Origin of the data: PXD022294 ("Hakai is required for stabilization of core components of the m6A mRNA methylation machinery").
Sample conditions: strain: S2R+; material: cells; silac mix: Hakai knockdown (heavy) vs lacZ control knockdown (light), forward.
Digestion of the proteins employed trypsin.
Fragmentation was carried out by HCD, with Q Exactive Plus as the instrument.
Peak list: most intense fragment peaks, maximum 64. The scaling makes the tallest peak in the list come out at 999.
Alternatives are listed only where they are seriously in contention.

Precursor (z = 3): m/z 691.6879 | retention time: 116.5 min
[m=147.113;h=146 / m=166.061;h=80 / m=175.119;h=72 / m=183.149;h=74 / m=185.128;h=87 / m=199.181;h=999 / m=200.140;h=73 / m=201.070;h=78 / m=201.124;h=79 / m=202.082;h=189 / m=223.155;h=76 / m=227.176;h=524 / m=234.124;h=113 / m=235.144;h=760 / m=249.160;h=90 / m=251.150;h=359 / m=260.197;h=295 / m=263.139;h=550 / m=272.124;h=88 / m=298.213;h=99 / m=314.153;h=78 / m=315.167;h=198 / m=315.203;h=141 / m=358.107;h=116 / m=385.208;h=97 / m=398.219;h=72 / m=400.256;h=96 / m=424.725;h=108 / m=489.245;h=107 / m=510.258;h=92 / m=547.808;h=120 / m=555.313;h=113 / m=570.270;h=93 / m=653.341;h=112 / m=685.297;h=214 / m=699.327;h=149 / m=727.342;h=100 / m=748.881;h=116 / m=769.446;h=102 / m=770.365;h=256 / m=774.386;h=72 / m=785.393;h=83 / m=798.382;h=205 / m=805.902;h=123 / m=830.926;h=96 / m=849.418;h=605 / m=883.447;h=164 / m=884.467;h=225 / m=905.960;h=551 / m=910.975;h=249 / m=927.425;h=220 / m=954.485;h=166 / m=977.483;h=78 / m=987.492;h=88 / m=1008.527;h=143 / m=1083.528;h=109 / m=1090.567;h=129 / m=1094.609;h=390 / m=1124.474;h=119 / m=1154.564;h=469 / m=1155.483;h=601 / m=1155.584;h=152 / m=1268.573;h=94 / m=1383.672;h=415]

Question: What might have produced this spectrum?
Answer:
  VYISNIPYDYRWQDLK (confidence 99%)

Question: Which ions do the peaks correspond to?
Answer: 147.113 = y1; 235.144 = a2; 260.197 = y2; 263.139 = b2; 315.167 = int(ISN); 748.881 = y11(2+); 805.902 = y12(2+); 849.418 = y13(2+); 905.960 = y14(2+); 987.492 = y15(2+); 1008.527 = y7; 1383.672 = y10
Another precursor seems to contribute: ILC(nem)EIDTYMR (2+, m/z 691.33): 175.119 = y1; 227.176 = b2; 570.270 = y4; 685.297 = y5; 798.382 = y6; 927.425 = y7; 1155.483 = y8; 1268.573 = y9